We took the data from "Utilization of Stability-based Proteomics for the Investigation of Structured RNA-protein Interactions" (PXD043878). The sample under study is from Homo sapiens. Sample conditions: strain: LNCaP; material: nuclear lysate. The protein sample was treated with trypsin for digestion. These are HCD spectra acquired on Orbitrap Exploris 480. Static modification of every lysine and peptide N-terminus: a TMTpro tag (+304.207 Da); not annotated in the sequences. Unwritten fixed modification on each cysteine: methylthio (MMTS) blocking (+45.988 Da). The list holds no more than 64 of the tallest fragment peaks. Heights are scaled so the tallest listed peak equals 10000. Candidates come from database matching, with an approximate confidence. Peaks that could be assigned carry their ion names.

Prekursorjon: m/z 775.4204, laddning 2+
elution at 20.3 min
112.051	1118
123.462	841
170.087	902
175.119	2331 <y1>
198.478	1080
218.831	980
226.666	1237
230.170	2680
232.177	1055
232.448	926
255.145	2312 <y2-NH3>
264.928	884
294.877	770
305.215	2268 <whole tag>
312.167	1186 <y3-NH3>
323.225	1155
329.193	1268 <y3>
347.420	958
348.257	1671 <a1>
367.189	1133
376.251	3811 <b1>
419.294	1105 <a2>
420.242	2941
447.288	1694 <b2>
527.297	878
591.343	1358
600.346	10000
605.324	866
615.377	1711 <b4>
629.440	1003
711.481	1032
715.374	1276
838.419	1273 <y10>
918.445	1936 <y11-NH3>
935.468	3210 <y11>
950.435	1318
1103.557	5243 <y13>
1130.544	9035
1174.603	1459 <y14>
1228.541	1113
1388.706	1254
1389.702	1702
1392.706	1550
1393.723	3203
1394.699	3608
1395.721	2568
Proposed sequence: AAPAPGPGSGGPGPR
Probability correct: 90%
Modified residues: only the fixed ones | Formula: C61[13C]7H109N19[15N]2O20 | Intensity explained: 35% | Backbone bonds with an ion: 6 of 14 | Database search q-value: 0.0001 | Protein's organism: Homo sapiens | Stretches of unproven order: P3-A4, G6-P12, G13-P14